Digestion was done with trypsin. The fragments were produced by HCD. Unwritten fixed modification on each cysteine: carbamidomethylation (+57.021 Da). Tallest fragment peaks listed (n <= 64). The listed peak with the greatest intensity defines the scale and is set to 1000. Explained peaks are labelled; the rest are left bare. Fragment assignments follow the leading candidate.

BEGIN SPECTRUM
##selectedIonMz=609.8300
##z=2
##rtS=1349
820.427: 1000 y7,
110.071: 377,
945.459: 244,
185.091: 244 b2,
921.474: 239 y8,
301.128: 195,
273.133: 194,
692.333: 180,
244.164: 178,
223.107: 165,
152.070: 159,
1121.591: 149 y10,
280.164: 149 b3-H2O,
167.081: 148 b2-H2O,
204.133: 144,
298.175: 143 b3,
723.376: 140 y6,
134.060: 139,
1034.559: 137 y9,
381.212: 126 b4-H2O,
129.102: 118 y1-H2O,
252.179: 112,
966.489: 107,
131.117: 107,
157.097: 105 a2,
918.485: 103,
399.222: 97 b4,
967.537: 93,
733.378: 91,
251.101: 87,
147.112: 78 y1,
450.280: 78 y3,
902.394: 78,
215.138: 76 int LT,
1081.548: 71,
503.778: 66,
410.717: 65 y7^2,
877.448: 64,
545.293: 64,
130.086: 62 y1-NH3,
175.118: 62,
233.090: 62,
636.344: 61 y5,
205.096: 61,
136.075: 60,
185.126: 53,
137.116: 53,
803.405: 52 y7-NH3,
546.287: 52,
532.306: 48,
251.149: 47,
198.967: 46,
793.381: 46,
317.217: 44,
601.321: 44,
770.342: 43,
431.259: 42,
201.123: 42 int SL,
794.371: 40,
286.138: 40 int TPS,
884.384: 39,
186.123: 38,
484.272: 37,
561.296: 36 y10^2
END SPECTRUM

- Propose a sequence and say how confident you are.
  PSLTPSGEFRK (confidence 90%)

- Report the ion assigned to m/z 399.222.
  m/z 399.222 is identified as b4, representing the first 4 residues (PSLT), charge 1+.

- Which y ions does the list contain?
  y1, y3, y5, y6, y7, y8, y9 and y10.